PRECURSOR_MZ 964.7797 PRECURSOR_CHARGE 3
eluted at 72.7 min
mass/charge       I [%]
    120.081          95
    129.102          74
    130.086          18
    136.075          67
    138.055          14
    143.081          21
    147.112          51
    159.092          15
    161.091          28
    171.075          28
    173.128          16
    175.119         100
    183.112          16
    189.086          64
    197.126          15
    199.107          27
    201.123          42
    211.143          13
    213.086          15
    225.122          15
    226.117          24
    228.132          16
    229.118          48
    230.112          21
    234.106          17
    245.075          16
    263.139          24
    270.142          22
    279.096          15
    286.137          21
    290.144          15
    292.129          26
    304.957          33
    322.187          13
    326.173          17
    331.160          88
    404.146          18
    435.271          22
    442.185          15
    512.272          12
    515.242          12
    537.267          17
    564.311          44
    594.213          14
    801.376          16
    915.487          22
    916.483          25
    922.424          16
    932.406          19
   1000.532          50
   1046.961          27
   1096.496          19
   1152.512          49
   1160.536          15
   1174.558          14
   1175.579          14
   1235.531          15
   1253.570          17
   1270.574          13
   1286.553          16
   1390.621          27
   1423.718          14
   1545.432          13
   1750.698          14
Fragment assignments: 175.119 is y1+ | 322.187 is y2+ | 435.271 is y3+ | 564.311 is y4+ | 922.424 is y7+ | 1152.512 is y9+ | 1253.570 is y10+ | 1390.621 is y11+ | 932.406 is y15++ | 1046.961 is y17++ | 1096.496 is y18++ | 1160.536 is y19++ | 189.086 is b2+ | 171.075 is b2-H2O+ | 270.142 is b3-H2O+ | 161.091 is a2+ | 286.137 is int. DGL | 120.081 is F immonium
Call: STVDGLQVTQLNMDHTTENEDELFR
ID confidence: 0.99
Other candidates: none close
Modified residues: none
Molecular formula: C120H190N34O47S
Mass error: -2.4 ppm
Intensity explained: 36%
Bond coverage: 13 of 24
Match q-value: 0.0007
Organism: Mus musculus
Precursor neutral mass: 2891.317 Da
Order not shown by the fragments: S1-T2, V3-L6, T9-Q10, L11-D14, T17-E18, N19-D21

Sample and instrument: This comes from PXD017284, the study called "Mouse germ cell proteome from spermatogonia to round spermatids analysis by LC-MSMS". The origin of the sample is Mus musculus. Recorded for this sample: material: male germ cells; fraction: fraction 1. Digestion protease: trypsin. MS/MS on Q Exactive HF, fragmentation by HCD.